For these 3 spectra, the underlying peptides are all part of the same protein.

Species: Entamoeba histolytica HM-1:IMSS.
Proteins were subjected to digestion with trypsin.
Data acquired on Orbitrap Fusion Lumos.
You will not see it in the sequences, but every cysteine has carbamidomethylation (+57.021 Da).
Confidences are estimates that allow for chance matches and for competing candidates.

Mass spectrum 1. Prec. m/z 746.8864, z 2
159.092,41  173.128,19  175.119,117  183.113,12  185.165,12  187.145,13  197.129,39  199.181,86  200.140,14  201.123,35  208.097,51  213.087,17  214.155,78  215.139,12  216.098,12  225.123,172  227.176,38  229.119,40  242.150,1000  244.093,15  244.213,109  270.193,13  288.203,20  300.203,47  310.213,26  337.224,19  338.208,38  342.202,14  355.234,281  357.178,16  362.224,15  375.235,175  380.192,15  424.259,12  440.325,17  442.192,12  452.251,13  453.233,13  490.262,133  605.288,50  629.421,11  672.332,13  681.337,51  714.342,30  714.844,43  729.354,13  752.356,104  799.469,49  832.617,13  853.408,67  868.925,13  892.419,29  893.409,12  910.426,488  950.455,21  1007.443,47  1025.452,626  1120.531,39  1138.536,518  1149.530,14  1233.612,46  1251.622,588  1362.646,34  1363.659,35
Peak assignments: int(SL-CO) = 173.128; y1 = 175.119; int(SL-H2O) = 183.113; int(LL-CO) = 199.181; int(SL) = 201.123; a2 = 214.155; b2-NH3 = 225.123; int(LL) = 227.176; int(LD) = 229.119; b2 = 242.150; y2-H2O = 270.193; y2 = 288.203; b3-H2O = 337.224; b3-NH3 = 338.208; int(LLD) = 342.202; b3 = 355.234; y3 = 375.235; y4 = 490.262; y5 = 605.288; y12-H2O++ = 681.337; y6 = 752.356; y7 = 853.408; y8-H2O = 892.419; y8 = 910.426; y9-H2O = 1007.443; y9 = 1025.452; y10-H2O = 1120.531; y10 = 1138.536; y11-H2O = 1233.612; y11 = 1251.622; y12-NH3 = 1362.646; y12-NH3 isotope = 1363.659
Ranking:
1. LQLLDGTFDDSLR: 0.99

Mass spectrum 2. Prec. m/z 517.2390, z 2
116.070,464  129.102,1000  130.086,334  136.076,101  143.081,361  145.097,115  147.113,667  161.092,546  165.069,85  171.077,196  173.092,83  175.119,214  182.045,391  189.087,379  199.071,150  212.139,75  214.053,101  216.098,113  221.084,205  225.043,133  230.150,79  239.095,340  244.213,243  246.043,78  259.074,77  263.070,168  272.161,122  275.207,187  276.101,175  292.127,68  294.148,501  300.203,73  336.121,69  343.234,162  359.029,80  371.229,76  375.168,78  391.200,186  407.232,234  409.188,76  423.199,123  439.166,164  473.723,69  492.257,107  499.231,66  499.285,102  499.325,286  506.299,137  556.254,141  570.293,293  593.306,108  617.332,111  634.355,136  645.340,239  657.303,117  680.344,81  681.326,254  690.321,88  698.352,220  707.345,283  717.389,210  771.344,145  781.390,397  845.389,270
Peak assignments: y1-H2O = 129.102; y1-NH3 = 130.086; immonium Y = 136.076; y1 = 147.113; a2 = 161.092; b2-H2O = 171.077; b2 = 189.087; y2-CH4SO = 230.150; y2 = 294.148; b3 = 336.121; y3-CH4SO = 343.234; y6-CH4SO++ = 391.200; y3 = 407.232; y6++ = 423.199; int(M(ox)QY) = 439.166; y7++ = 473.723; y4-CH4SO = 506.299; y4 = 570.293; y5-CH4SO = 634.355; y5-NH3 = 681.326; y5 = 698.352; y6-CH4SO = 781.390; y6 = 845.389
Ranking:
1. STM(ox)QYIM(ox)K: 0.99
Probably co-isolated: DM(ox)NTFSM(ox)R (2+, m/z 517.21): y1 = 175.119; b2 = 263.070; y3 = 409.188; y4 = 556.254; y5 = 657.303; y6 = 771.344

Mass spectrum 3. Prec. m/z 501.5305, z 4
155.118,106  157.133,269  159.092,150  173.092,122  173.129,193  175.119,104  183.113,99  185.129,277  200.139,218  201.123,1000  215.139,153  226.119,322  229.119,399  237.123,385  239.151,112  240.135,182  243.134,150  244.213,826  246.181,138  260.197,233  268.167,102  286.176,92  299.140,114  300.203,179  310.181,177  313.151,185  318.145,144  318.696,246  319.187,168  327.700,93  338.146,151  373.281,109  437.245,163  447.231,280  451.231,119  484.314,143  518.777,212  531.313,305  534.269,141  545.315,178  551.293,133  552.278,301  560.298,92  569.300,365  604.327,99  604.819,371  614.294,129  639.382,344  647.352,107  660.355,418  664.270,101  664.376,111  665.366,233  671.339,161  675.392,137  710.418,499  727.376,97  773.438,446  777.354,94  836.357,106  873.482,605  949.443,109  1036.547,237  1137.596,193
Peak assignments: b2-H2O = 239.151; b2-NH3 = 240.135; y2 = 260.197; int(LAT-H2O) = 268.167; int(LAT) = 286.176; int(PQS) = 313.151; int(AHE) = 338.146; y3 = 373.281; y7++ = 437.245; int(AHEI) = 451.231; y4-H2O = 484.314; y8++ = 518.777; b5-H2O = 551.293; b5-NH3 = 552.278; y9-H2O++ = 560.298; b5 = 569.300; y10++ = 604.819; y5 = 639.382; b11++ = 647.352; b6-H2O = 664.376; b6-NH3 = 665.366; y6 = 710.418; y7 = 873.482; y8 = 1036.547; y9 = 1137.596
Ranking:
1. QKPQSILATYYAHEILK: 0.99

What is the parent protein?
Transmembrane protein (EHI_153160, C4LSA8).

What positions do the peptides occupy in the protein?
QKPQSILATYYAHEILK (188-204), LQLLDGTFDDSLR (283-295), STMQYIMK (321-328).

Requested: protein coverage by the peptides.
Sequence coverage: 38/593 residues, 6%.